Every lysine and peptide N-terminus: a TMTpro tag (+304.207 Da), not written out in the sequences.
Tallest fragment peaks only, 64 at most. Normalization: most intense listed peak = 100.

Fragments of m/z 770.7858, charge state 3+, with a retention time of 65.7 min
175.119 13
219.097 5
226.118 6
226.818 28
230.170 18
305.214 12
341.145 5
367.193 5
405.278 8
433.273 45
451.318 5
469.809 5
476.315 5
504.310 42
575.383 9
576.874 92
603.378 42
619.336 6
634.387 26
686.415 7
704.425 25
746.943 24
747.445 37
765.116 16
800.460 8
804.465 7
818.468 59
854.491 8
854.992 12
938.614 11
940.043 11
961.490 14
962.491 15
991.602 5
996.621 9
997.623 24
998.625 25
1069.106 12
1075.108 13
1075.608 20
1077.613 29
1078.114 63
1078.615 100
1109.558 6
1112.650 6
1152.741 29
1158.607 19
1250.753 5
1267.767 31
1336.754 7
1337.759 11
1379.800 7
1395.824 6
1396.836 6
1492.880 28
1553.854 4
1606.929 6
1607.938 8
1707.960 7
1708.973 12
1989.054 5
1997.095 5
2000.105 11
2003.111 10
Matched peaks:
175.119,y1 +R
938.614,y5
469.809,y5++
1152.741,y7 +TL
576.874,y7++
1267.767,y8 +N[+0.9840]
634.387,y8++
1395.824,y9 +Q
1492.880,y10 +P
746.943,y10++
1606.929,y11 +N
1707.960,y12 +T
854.491,y12++
433.273,b1 +Q
504.310,b2 +A
603.378,b3 +V
704.425,b4 +T
818.468,b5 +N
1158.607,b8 +PQN[+0.9840]
686.415,b4-H2O
800.460,b5-H2O
405.278,a1
476.315,a2
575.383,a3
765.116,p-NH3+++
226.118,int PQ
341.145,int PQN[+0.9840]
305.214,intact tag
747.445,y10++ iso1
854.992,y12++ iso1
1396.836,y9 iso1
1607.938,y11 iso1
1708.973,y12 iso1
Possible peptides:
1. QAVTNPQN[+0.9840]TLFAIKR [secure]
Precursor mass error: +0.1 ppm; Explained intensity: 58%; Bond coverage: 10 of 14; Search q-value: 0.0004

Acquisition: The digesting enzyme was trypsin. Data were collected on Orbitrap Fusion Lumos.